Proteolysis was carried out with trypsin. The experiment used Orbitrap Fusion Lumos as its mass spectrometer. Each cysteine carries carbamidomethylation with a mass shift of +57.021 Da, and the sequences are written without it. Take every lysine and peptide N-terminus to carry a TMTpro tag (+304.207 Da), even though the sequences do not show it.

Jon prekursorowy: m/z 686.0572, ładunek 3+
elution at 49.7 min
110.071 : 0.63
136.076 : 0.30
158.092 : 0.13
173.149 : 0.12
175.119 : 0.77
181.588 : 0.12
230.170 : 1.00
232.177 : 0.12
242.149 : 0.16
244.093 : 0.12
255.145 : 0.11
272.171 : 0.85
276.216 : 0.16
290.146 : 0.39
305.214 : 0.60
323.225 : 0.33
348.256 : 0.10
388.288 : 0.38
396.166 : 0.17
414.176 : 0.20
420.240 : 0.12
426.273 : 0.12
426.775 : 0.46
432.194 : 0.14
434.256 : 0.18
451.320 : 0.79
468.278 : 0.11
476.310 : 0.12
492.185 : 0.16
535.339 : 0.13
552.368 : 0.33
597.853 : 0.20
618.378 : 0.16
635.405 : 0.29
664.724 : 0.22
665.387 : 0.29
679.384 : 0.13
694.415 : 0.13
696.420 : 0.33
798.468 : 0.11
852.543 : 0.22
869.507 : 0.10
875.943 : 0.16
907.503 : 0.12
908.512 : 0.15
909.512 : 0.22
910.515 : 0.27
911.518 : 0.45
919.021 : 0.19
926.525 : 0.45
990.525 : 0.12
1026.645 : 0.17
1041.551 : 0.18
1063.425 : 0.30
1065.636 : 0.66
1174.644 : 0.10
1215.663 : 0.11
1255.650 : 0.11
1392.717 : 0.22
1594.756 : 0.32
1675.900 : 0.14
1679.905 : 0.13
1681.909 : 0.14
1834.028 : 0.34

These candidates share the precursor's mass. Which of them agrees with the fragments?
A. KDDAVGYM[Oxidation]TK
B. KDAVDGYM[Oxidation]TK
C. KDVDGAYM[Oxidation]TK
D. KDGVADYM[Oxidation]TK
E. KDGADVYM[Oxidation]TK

C (KDVDGAYM[Oxidation]TK).

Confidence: 99%
Ions assigned: 451.320 y1+; 552.368 y2+; 990.525 y6+; 852.543 b2+; 426.775 b2++; 476.310 b3++; 597.853 b6++; 679.384 b7++; 535.339 y2-NH3+; 635.405 y3-CH4SO+; 798.468 y4-CH4SO+; 869.507 y5-CH4SO+; 926.525 y6-CH4SO+; 1041.551 y7-CH4SO+; 1255.650 y9-CH4SO+; 664.724 precursor-CH4SO+++; 136.076 Y immonium; 305.214 cleaved tag